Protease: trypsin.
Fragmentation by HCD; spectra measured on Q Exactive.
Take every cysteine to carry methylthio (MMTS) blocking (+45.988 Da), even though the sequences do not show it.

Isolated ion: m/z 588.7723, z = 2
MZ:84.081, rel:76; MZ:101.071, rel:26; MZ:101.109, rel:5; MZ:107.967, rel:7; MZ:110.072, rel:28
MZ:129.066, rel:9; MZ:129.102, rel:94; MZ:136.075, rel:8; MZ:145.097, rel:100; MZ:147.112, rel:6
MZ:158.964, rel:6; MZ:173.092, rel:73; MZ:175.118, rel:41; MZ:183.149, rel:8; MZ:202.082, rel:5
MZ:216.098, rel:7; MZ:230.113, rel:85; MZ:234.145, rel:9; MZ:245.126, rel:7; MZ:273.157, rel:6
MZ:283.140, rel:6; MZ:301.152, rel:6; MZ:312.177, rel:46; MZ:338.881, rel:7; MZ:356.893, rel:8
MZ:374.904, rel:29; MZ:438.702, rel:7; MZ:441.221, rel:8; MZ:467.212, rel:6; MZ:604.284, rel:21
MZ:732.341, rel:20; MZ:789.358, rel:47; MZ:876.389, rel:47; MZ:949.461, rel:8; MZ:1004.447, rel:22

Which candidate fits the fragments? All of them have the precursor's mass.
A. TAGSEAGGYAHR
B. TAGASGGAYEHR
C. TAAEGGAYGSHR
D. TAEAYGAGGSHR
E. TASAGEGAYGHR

B = TAGASGGAYEHR. Totals of matched b and y ions: 5 for A, 12 for B, 5 for C, 4 for D and 5 for E.

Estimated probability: 99%
Peak assignments: int(AG-CO) 101.071, imm. H 110.072, int(AG) 129.066, imm. Y 136.075, a2 145.097, b2 173.092, y1 175.118, int(SGG) 202.082, int(GAS) 216.098, b3 230.113, a4 273.157, b4-H2O 283.140, b4 301.152, y2 312.177, y8(2+) 438.702, y3 441.221, y4 604.284, y6 732.341, y7 789.358, y8 876.389, y10 1004.447